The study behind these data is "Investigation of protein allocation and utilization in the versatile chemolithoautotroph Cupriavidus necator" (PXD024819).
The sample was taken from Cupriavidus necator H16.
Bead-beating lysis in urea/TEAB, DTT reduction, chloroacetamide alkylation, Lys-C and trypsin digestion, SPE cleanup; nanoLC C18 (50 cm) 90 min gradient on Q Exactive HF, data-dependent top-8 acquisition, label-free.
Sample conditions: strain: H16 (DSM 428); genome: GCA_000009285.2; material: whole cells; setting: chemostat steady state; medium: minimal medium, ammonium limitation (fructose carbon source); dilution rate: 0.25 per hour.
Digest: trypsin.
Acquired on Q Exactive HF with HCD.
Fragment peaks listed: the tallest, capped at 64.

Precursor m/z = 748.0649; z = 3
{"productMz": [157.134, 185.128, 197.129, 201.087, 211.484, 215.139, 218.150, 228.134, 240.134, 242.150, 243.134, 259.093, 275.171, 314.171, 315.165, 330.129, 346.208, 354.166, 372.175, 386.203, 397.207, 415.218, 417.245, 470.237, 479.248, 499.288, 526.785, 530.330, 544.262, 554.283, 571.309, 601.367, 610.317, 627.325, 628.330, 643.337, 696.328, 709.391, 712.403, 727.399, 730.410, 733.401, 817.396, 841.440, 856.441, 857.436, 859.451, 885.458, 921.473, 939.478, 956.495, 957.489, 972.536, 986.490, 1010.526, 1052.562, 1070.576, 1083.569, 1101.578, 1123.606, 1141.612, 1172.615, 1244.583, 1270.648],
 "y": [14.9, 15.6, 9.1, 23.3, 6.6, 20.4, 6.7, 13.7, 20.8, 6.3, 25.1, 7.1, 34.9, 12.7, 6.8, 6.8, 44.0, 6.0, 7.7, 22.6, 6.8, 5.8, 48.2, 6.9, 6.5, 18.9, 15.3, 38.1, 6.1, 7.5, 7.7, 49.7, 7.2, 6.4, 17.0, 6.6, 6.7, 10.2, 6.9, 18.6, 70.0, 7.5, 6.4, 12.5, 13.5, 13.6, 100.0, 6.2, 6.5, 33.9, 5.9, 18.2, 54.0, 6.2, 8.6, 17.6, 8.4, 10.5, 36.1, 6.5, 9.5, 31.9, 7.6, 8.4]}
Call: ASVQIEVETLAELEEALAAGAK
Conf.: very high, 99%
Formula: C97H164N24O36; Calculated mass: 2241.1740 Da; Precursor error: -0.5 ppm; Bonds covered: 17 of 21; Protein: Probable nicotinate-nucleotide pyrophosphorylase [carboxylating] (nadC, Q0K7A9); Protein's organism: Cupriavidus necator; Neutral mass: 2241.173 Da
Peak annotations:
ion	m/z
y9	859.451
y8	730.410
y10	972.536
y7	601.367
y5	417.245
y4	346.208
y6	530.330
y11	1101.578
y3	275.171
b9-18	939.478
y12	1172.615
int IE	243.134
int AE	201.087
b4	386.203
b3-18	240.134
int TL	215.139
b5	499.288
b7	727.399
b9	957.489
b10-18	1052.562
b6	628.330
int LA	185.128
int LA-28	157.134
int VQ	228.134
b8	856.441
int LAE	314.171
y9-18	841.440
y11-18	1083.569
b7-18	709.391
b11	1141.612
int TL-18	197.129
b10	1070.576
b12	1270.648
int ELE	372.175
b6-18	610.317
int EE	259.093
y8-18	712.403
int SVQ	315.165
int EEA	330.129
y2	218.150
b11-18	1123.606
int QI	242.150
int ELE-18	354.166
int ETLA	415.218